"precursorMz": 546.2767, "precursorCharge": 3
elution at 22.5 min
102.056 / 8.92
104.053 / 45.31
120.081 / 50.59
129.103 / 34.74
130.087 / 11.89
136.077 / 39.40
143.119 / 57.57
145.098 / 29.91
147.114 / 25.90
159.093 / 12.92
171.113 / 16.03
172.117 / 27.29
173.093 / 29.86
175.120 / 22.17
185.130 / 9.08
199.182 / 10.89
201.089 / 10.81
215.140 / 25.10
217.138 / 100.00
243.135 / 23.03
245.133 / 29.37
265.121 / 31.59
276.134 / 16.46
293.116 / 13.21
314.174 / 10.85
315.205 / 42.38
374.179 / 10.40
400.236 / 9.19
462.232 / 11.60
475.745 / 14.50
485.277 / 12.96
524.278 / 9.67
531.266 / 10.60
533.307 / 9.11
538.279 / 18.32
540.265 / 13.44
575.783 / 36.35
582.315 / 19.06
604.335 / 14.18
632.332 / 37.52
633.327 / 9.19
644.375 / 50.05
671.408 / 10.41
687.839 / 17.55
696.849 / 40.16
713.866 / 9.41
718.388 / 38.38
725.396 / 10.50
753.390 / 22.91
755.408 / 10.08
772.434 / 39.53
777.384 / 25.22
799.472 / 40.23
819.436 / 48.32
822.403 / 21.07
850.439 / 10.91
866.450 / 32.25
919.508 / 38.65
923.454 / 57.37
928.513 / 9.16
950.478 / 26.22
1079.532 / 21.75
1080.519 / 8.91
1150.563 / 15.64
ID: MLELAEMTGQTREK
Est. probability: 0.99
Calculated monoisotopic mass: 1635.7960 Da | Mass error: +7.5 ppm | Cleavages seen: 10 of 13 | Measured neutral mass: 1635.808 Da
Assigned peaks:
102.056 / 8.92 <immonium E>
104.053 / 45.31 <immonium M>
120.081 / 50.59 <n/a>
129.103 / 34.74 <y1-H2O>
130.087 / 11.89 <y1-NH3>
136.077 / 39.40 <n/a>
143.119 / 57.57 <n/a>
145.098 / 29.91 <n/a>
147.114 / 25.90 <y1>
159.093 / 12.92 <n/a>
171.113 / 16.03 <n/a>
172.117 / 27.29 <n/a>
173.093 / 29.86 <n/a>
175.120 / 22.17 <n/a>
185.130 / 9.08 <n/a>
199.182 / 10.89 <n/a>
201.089 / 10.81 <n/a>
215.140 / 25.10 <n/a>
217.138 / 100.00 <a2>
243.135 / 23.03 <n/a>
245.133 / 29.37 <b2>
265.121 / 31.59 <n/a>
276.134 / 16.46 <n/a>
293.116 / 13.21 <n/a>
314.174 / 10.85 <int ELA>
315.205 / 42.38 <n/a>
374.179 / 10.40 <b3>
400.236 / 9.19 <n/a>
462.232 / 11.60 <n/a>
475.745 / 14.50 <y8 2+>
485.277 / 12.96 <n/a>
524.278 / 9.67 <n/a>
531.266 / 10.60 <y9-H2O 2+>
533.307 / 9.11 <y4>
538.279 / 18.32 <n/a>
540.265 / 13.44 <y9 2+>
575.783 / 36.35 <y10 2+>
582.315 / 19.06 <n/a>
604.335 / 14.18 <n/a>
632.332 / 37.52 <y11 2+>
633.327 / 9.19 <n/a>
644.375 / 50.05 <n/a>
671.408 / 10.41 <n/a>
687.839 / 17.55 <y12-H2O 2+>
696.849 / 40.16 <y12 2+>
713.866 / 9.41 <n/a>
718.388 / 38.38 <y6>
725.396 / 10.50 <n/a>
753.390 / 22.91 <y13 2+>
755.408 / 10.08 <n/a>
772.434 / 39.53 <n/a>
777.384 / 25.22 <n/a>
799.472 / 40.23 <n/a>
819.436 / 48.32 <y7>
822.403 / 21.07 <n/a>
850.439 / 10.91 <n/a>
866.450 / 32.25 <n/a>
919.508 / 38.65 <n/a>
923.454 / 57.37 <n/a>
928.513 / 9.16 <n/a>
950.478 / 26.22 <y8>
1079.532 / 21.75 <y9>
1080.519 / 8.91 <n/a>
1150.563 / 15.64 <y10>

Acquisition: The sample material stems from Acididesulfobacillus acetoxydans. Experimental condition: strain: DSM 29876; material: cells; medium: anoxic basal medium with glycerol and yeast extract; time: mid-exponential phase; treatment: nitrate as electron acceptor (20 mM nitrate). Digestion: trypsin. Acquisition: HCD on Orbitrap Exploris 480.